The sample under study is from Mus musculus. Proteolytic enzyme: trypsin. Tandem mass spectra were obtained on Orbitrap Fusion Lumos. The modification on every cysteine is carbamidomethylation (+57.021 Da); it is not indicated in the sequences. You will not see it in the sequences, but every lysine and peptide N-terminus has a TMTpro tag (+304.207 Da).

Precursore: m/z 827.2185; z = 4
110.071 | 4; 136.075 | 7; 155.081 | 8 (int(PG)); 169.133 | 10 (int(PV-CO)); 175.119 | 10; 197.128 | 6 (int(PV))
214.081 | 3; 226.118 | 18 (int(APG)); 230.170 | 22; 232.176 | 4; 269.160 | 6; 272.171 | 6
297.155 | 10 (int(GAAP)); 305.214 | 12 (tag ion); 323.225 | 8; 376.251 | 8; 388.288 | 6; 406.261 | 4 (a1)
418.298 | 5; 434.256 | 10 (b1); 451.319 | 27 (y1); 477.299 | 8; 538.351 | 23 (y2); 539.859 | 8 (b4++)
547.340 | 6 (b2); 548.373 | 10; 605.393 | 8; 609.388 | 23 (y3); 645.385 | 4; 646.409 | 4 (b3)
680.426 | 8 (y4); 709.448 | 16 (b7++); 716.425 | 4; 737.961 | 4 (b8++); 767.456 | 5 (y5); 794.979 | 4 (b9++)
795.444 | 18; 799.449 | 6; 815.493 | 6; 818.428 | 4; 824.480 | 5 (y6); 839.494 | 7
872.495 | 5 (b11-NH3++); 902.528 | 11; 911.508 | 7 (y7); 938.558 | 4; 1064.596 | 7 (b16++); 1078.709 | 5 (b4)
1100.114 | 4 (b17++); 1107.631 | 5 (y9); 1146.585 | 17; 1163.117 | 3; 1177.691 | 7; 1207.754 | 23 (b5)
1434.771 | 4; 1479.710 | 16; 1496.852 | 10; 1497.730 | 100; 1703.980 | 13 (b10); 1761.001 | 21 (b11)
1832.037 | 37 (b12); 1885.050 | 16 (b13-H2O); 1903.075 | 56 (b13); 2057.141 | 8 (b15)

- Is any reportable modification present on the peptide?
  None.

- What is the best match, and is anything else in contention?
  ELVKEPLGNDGAAPGAAPVSGSAASK
Probability: 99%
Close rivals: none close

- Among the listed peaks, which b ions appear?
  b1, b2, b3, b4, b5, b7, b8, b9, b10, b11, b12, b13, b15, b16 and b17.

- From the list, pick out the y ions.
  y1, y2, y3, y4, y5, y6, y7 and y9.